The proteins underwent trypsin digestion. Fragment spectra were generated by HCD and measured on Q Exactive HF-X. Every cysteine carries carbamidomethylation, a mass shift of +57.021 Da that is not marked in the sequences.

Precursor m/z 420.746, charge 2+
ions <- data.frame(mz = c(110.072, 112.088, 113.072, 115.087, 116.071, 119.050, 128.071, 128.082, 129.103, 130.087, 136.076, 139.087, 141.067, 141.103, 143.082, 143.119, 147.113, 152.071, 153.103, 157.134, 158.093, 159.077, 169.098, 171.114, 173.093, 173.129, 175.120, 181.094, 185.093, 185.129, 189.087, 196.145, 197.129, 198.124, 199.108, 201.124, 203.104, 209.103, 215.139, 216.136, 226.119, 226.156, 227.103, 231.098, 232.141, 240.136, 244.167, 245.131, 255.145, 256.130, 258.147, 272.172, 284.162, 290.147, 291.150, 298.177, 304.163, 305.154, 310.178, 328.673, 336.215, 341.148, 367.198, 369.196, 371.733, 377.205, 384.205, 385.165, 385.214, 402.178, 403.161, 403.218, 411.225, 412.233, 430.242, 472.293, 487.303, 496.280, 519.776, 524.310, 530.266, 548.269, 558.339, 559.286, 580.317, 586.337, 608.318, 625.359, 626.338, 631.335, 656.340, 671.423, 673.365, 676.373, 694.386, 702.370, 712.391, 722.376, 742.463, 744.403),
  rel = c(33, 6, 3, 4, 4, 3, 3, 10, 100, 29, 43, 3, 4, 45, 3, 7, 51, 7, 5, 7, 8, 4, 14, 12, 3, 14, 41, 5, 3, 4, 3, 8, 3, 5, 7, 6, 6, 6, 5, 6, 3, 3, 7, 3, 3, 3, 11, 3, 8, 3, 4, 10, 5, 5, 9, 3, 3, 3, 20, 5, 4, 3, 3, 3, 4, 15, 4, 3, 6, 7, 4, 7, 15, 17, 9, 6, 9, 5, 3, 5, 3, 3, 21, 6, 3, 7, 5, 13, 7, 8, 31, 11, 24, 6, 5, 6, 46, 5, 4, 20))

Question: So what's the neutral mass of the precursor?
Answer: 839.477 Da, obtained as 2 × (m/z − 1.00728).

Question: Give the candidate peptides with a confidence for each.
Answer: KSTLTYK (secure, 99%)

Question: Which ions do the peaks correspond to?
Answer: y1 +K (147.11), y2 +Y (310.18), y3 +T (411.23), y4 +L (524.31), y5 +T (625.36), y6 +S (712.39), b2 +KS (216.14), b6 (694.39), y1-H2O (129.10), y1-NH3 (130.09), b2-H2O (198.12), b2-NH3 (199.11), b6-H2O (676.37), prec-NH3++ (412.23), internal-STLT (403.22), immonium Y (136.08)

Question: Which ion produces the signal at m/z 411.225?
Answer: Assignment for m/z 411.225: y3, i.e. the last 3 residues (TYK), charge 1+.

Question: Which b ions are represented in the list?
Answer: b2 and b6.

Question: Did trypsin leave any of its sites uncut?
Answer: The peptide has 1, after K1.